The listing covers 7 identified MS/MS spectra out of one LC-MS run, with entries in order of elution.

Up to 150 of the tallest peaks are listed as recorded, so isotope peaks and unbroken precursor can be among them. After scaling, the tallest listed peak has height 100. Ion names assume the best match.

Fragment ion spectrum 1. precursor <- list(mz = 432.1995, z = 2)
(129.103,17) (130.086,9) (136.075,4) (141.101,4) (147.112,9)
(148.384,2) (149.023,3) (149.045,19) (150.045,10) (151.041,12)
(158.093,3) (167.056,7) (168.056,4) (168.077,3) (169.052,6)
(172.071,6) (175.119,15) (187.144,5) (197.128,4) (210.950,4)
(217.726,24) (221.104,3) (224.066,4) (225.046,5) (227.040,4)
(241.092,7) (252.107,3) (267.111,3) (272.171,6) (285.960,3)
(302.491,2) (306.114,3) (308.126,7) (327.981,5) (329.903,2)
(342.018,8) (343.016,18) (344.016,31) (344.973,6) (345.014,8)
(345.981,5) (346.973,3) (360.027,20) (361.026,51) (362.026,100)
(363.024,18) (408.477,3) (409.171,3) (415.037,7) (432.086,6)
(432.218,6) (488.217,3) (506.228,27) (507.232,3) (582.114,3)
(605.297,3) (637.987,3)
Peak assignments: 147.112 y1 +K; 308.126 y2 +C[+58.0055]; 409.171 y3 +T; 506.228 y4 +P; 605.297 y5 +V; 172.071 b2 +NG; 129.103 y1-H2O; 130.086 y1-NH3; 488.217 y4-H2O; 241.092 b3-H2O; 507.232 y4 M+1
Top candidate: NGSVPTC[+58.0055]K
Confidence: 90%
Competing matches: -
Observed mass: 862.384 Da

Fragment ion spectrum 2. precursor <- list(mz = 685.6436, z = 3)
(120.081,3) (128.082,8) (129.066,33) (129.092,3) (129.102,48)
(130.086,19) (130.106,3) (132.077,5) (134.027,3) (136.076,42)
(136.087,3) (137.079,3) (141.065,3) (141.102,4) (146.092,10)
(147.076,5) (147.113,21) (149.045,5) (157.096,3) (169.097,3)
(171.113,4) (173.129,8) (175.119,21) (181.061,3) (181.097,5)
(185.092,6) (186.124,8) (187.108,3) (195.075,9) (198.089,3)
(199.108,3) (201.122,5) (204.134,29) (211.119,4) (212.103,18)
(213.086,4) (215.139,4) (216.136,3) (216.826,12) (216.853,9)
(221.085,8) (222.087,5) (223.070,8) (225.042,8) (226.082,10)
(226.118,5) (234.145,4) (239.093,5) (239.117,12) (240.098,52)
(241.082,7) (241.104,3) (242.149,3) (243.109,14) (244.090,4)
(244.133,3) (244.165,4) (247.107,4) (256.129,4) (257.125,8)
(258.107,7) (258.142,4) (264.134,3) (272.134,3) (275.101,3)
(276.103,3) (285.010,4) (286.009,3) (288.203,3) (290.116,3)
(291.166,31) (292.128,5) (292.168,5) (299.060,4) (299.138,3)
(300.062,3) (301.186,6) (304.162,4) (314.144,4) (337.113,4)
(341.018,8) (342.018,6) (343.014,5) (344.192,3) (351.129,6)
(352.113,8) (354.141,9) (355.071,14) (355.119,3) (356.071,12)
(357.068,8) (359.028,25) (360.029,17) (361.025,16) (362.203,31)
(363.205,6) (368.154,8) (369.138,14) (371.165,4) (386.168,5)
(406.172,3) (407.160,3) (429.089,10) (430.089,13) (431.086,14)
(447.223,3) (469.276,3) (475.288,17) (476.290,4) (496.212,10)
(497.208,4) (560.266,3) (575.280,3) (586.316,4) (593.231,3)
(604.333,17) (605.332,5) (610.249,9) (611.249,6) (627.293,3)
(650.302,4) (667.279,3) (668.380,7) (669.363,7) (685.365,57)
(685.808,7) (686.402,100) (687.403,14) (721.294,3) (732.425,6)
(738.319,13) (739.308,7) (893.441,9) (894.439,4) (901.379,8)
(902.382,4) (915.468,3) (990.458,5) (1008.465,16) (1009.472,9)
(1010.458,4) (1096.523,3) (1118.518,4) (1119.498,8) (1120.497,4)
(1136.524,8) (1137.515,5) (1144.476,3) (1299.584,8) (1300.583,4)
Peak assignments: 147.113 y1 +K; 204.134 y2 +G; 291.166 y3 +S; 362.203 y4 +A; 475.288 y5 +I; 604.333 y6 +E; 732.425 y7 +K; 893.441 y8 +C[+58.0055]; 447.223 y8++; 1008.465 y9 +D; 1136.524 y10 +Q; 1299.584 y11 +Y; 650.302 y11++; 257.125 b2 +QQ; 386.168 b3 +E; 129.102 y1-H2O; 130.086 y1-NH3; 186.124 y2-H2O; 187.108 y2-NH3; 344.192 y4-H2O; 586.316 y6-H2O; 990.458 y9-H2O; 1118.518 y10-H2O; 1119.498 y10-NH3; 239.117 b2-H2O; 240.098 b2-NH3; 368.154 b3-H2O; 369.138 b3-NH3; 496.212 b4-H2O; 738.319 b6-H2O; 739.308 b6-NH3; 901.379 b7-H2O; 1144.476 b9-H2O; 243.109 int. QN; 258.107 int. QE; 264.134 int. QY-CO; 290.116 int. C[+58.0055]K; 292.128 int. QY; 371.165 int. QNQ; 406.172 int. NQY; 136.076 Y immonium; 130.106 y1-H2O M+1; 137.079 Y immonium M+1; 292.168 y3 M+1; 363.205 y4 M+1; 476.290 y5 M+1; 605.332 y6 M+1; 894.439 y8 M+1; 902.382 b7-H2O M+1; 1009.472 y9 M+1; 1120.497 y10-NH3 M+1; 1300.583 y11 M+1
Top candidate: QQEQNQYQDC[+58.0055]KEIASGK
Confidence: 90%
Competing matches: -
Observed mass: 2053.909 Da

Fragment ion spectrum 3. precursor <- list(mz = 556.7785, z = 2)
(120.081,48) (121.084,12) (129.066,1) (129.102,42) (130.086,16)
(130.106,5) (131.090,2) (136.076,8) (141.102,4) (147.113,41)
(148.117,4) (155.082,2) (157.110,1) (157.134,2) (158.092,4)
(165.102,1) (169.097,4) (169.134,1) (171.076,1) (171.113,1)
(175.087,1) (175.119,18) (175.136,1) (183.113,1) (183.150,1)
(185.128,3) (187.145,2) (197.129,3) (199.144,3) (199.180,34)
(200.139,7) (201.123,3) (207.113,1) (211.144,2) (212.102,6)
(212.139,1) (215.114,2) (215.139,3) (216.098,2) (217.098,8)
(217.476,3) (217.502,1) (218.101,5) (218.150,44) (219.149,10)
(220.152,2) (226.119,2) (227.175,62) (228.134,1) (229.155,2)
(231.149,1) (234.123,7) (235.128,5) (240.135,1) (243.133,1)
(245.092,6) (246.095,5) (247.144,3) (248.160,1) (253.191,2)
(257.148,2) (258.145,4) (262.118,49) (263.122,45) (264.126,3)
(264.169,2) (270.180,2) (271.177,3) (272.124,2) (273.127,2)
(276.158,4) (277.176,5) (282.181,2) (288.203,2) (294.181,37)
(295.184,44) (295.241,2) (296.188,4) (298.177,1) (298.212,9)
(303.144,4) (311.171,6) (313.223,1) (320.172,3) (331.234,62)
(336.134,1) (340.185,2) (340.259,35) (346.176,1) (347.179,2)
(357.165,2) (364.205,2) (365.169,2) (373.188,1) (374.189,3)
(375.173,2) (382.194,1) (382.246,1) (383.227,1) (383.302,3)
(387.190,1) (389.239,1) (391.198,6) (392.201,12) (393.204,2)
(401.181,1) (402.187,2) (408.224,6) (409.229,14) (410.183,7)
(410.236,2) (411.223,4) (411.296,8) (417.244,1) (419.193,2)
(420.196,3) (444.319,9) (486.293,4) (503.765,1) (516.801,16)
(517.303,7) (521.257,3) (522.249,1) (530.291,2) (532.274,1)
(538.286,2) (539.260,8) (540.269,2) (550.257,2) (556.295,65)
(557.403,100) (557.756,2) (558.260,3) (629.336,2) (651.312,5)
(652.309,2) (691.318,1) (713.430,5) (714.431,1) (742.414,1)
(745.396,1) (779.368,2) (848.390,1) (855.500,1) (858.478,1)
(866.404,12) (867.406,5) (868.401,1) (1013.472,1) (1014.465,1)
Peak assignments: 175.119 y1 +R; 336.134 y2 +C[+58.0055]; 651.312 y5 +TTI; 779.368 y6 +Q; 866.404 y7 +S; 1013.472 y8 +F; 247.144 b2 +VF; 157.110 y1-H2O; 158.092 y1-NH3; 848.390 y7-H2O; 219.149 a2; 120.081 F immonium; 121.084 F immonium M+1; 220.152 a2 M+1; 652.309 y5 M+1; 867.406 y7 M+1
Top candidate: VFSQTTIC[+58.0055]R
Confidence: 90%
Competing matches: -
Observed mass: 1111.542 Da

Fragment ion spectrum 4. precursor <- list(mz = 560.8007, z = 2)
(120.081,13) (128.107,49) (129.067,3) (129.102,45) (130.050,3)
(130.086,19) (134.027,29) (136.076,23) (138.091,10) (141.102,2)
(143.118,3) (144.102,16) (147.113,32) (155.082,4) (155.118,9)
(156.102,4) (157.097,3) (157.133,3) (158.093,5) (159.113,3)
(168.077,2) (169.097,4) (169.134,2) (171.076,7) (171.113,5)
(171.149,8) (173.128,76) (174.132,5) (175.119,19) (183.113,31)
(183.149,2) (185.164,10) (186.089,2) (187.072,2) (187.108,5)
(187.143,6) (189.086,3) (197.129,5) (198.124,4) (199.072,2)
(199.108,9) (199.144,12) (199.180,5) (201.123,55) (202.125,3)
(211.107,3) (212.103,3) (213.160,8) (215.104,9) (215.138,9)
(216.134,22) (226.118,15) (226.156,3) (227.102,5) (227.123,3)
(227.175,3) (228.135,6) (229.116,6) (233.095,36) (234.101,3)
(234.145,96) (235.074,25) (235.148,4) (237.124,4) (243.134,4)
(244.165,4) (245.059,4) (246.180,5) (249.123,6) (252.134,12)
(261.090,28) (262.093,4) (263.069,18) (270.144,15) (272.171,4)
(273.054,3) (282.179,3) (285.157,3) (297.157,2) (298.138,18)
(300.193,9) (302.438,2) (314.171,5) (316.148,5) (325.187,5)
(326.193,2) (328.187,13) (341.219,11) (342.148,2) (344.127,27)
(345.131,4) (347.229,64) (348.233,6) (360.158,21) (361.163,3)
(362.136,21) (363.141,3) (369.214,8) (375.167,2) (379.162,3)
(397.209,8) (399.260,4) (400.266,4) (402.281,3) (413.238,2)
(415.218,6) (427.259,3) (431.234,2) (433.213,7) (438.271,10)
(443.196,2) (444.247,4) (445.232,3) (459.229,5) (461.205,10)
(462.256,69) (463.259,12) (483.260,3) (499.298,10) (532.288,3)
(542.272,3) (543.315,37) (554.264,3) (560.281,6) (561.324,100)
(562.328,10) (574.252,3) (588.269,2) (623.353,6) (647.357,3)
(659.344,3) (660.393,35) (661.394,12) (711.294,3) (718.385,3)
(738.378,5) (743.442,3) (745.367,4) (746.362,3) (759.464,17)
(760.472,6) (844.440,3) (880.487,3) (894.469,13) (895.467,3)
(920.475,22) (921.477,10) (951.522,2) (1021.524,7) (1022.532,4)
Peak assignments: 147.113 y1 +K; 234.145 y2 +S; 347.229 y3 +I; 462.256 y4 +D; 660.393 y6 +VV; 759.464 y7 +V; 920.475 y8 +C[+58.0055]; 1021.524 y9 +T; 201.123 b2 +VT; 362.136 b3 +C[+58.0055]; 461.205 b4 +V; 659.344 b6 +VV; 129.102 y1-H2O; 130.086 y1-NH3; 216.134 y2-H2O; 444.247 y4-H2O; 445.232 y4-NH3; 543.315 y5-H2O; 183.113 b2-H2O; 344.127 b3-H2O; 443.196 b4-H2O; 173.128 a2; 433.213 a4; 171.149 int. VV-CO; 187.108 int. VD-CO; 199.144 int. VV; 215.104 int. VD; 229.116 int. DI; 233.095 int. C[+58.0055]V-CO; 235.074 int. TC[+58.0055]-CO; 245.059 int. TC[+58.0055]-H2O; 261.090 int. C[+58.0055]V; 263.069 int. TC[+58.0055]; 298.138 int. DIS-H2O; 314.171 int. VVD; 316.148 int. DIS; 328.187 int. VDI; 360.158 int. C[+58.0055]VV; 413.238 int. VVVD; 415.218 int. VDIS; 459.229 int. C[+58.0055]VVV; 174.132 a2 M+1; 202.125 b2 M+1; 234.101 int. C[+58.0055]V-CO M+1; 235.148 y2 M+1; 262.093 int. C[+58.0055]V M+1; 345.131 b3-H2O M+1; 348.233 y3 M+1; 361.163 int. C[+58.0055]VV M+1; 363.141 b3 M+1; 463.259 y4 M+1; 661.394 y6 M+1; 760.472 y7 M+1; 921.477 y8 M+1; 1022.532 y9 M+1
Top candidate: VTC[+58.0055]VVVDISK
Confidence: 90%
Competing matches: -
Observed mass: 1119.587 Da

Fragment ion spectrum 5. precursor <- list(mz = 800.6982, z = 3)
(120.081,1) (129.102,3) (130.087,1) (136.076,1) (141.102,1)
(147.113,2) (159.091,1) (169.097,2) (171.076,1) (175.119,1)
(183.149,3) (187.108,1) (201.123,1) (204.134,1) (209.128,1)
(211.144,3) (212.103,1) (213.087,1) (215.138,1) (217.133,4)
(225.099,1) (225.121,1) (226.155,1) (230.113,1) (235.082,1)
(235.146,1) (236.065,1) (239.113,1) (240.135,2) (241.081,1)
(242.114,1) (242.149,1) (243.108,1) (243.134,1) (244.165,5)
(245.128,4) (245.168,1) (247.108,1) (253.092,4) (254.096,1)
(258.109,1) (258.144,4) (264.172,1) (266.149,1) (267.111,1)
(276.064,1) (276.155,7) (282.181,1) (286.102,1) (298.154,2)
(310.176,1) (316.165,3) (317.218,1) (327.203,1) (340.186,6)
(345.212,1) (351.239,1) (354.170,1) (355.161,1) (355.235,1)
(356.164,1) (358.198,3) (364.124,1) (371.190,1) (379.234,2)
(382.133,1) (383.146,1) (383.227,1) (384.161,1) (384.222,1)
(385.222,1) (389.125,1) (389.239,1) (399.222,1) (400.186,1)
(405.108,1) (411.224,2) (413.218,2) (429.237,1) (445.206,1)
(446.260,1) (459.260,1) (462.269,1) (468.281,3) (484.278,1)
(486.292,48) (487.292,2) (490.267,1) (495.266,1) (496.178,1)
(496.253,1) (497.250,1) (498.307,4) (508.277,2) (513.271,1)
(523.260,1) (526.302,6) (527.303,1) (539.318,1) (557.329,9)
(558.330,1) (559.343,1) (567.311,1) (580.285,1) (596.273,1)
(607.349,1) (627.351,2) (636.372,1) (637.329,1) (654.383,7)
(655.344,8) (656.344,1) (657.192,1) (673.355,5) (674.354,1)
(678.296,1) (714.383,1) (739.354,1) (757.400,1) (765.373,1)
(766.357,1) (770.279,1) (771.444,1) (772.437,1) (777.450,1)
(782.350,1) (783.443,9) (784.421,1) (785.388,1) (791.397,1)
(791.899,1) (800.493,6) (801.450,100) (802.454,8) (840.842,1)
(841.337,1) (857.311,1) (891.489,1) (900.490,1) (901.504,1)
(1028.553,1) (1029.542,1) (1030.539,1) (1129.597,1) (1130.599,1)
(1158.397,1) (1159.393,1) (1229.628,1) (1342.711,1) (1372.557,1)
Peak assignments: 147.113 y1 +K; 244.165 y2 +P; 345.212 y3 +T; 508.277 y4 +Y; 607.349 y5 +V; 777.450 y7 +GI; 891.489 y8 +N; 1028.553 y9 +H; 1129.597 y10 +T; 253.092 b2 +DH; 382.133 b3 +E; 496.178 b4 +N; 657.192 b5 +C[+58.0055]; 770.279 b6 +I; 857.311 b7 +S; 1158.397 b10 +GED; 129.102 y1-H2O; 130.087 y1-NH3; 226.155 y2-H2O; 327.203 y3-H2O; 490.267 y4-H2O; 235.082 b2-H2O; 364.124 b3-H2O; 225.099 a2; 136.076 Y immonium; 245.168 y2 M+1; 254.096 b2 M+1; 1130.599 y10 M+1; 1159.393 b10 M+1
Top candidate: DHENC[+58.0055]ISGEDITHNGIVYTPK
Confidence: 90%
Competing matches: -
Observed mass: 2399.073 Da

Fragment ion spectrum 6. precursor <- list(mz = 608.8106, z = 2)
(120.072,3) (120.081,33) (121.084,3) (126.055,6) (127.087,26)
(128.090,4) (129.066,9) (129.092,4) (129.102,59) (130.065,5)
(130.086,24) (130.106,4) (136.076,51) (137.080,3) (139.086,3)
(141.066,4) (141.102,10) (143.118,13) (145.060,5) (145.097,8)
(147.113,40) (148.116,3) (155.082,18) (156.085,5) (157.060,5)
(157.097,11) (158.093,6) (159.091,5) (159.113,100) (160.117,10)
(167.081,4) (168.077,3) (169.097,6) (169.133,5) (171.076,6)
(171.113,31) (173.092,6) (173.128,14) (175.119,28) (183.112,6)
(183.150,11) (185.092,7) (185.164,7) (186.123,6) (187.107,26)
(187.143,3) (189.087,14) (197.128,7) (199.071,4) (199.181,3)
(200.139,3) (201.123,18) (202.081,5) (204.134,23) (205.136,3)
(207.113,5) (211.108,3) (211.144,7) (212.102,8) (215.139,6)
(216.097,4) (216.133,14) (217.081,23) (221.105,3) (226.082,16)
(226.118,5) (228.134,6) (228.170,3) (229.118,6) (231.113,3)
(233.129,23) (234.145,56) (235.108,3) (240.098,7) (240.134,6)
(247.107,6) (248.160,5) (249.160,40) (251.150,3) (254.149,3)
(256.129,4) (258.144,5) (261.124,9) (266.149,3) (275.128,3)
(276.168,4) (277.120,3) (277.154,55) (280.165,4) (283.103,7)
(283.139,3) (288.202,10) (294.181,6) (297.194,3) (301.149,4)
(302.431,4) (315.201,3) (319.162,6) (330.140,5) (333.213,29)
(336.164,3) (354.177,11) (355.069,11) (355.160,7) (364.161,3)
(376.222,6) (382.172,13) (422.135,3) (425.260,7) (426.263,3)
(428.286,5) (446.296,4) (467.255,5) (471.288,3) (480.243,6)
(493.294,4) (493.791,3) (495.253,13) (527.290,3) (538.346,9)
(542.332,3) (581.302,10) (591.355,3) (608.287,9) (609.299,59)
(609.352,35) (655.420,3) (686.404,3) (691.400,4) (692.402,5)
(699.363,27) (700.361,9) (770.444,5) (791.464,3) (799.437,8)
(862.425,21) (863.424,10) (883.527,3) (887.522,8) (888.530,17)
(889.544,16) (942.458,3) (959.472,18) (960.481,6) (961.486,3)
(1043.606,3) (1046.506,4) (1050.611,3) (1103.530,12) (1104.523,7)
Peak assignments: 175.119 y1 +R; 288.202 y2 +L; 425.260 y3 +H; 538.346 y4 +L; 699.363 y5 +C[+58.0055]; 862.425 y6 +Y; 959.472 y7 +P; 480.243 y7++; 1046.506 y8 +S; 1103.530 y9 +G; 171.113 b2 +IG; 258.144 b3 +S; 158.093 y1-NH3; 942.458 y7-NH3; 240.134 b3-H2O; 143.118 a2; 136.076 Y immonium; 137.080 Y immonium M+1; 426.263 y3 M+1; 700.361 y5 M+1; 863.424 y6 M+1; 960.481 y7 M+1; 961.486 y7 M+2
Top candidate: IGSPYC[+58.0055]LHLR
Confidence: 90%
Competing matches: -
Observed mass: 1215.607 Da

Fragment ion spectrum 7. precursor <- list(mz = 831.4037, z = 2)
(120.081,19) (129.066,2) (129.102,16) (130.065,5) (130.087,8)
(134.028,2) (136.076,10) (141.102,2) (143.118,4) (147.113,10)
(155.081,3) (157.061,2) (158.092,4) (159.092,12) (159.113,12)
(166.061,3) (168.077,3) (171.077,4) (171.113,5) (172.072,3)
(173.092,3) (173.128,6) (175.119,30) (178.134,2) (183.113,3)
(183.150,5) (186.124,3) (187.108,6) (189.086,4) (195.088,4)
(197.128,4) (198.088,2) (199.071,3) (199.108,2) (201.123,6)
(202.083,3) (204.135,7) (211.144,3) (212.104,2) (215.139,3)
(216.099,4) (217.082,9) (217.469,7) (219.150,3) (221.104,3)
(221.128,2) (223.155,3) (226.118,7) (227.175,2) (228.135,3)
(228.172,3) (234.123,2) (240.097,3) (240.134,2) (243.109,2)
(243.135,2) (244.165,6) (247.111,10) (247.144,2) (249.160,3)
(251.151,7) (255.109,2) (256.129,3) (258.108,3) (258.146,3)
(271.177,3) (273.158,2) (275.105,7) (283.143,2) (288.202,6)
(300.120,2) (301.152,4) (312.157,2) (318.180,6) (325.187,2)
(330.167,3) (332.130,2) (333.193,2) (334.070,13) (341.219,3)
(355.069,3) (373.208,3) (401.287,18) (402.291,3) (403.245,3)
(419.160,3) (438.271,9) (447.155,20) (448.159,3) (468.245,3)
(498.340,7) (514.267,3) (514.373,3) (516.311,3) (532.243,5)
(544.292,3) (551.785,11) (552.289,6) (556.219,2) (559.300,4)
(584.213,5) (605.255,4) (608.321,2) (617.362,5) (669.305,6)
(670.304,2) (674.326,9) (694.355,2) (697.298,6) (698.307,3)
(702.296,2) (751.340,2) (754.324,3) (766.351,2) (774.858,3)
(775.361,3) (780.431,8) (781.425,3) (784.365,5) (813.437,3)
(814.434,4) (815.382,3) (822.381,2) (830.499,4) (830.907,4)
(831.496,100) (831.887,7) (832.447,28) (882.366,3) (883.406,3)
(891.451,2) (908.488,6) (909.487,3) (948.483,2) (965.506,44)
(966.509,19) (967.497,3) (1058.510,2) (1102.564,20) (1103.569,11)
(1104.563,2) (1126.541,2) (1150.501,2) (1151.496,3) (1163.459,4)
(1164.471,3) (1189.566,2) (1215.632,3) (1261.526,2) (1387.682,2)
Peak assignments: 175.119 y1 +R; 288.202 y2 +L; 401.287 y3 +L; 516.311 y4 +D; 617.362 y5 +T; 780.431 y6 +Y; 908.488 y7 +Q; 965.506 y8 +G; 1102.564 y9 +H; 551.785 y9++; 694.355 y12++ +GDI; 774.858 y13++ +C[+58.0055]; 275.105 b2 +IC[+58.0055]; 332.130 b3 +G; 447.155 b4 +D; 697.298 b6 +IH; 754.324 b7 +G; 1261.526 b11; 158.092 y1-NH3; 271.177 y2-NH3; 891.451 y7-NH3; 948.483 y8-NH3; 766.351 y13-NH3++; 247.111 a2; 419.160 a4; 669.305 a6; 312.157 int. TDL-H2O; 330.167 int. TDL; 334.070 int. C[+58.0055]GD; 136.076 Y immonium; 402.291 y3 M+1; 448.159 b4 M+1; 552.289 y9++ M+1; 670.304 a6 M+1; 698.307 b6 M+1; 775.361 y13++ M+1; 909.487 y7 M+1; 966.509 y8 M+1; 1103.569 y9 M+1; 1104.563 y9 M+2
Top candidate: IC[+58.0055]GDIHGQYTDLLR
Confidence: 90%
Competing matches: -
Observed mass: 1660.793 Da

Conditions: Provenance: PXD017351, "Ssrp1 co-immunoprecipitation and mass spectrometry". Derived from Mus musculus. Sample details: strain: E14 embryonic stem cells; material: cells; treatment: control: 3HA tag only (empty pCAG-3HA); extract: anti-HA immunoprecipitation. The digesting enzyme was trypsin. Tandem mass spectra were obtained on Q Exactive by means of HCD fragmentation.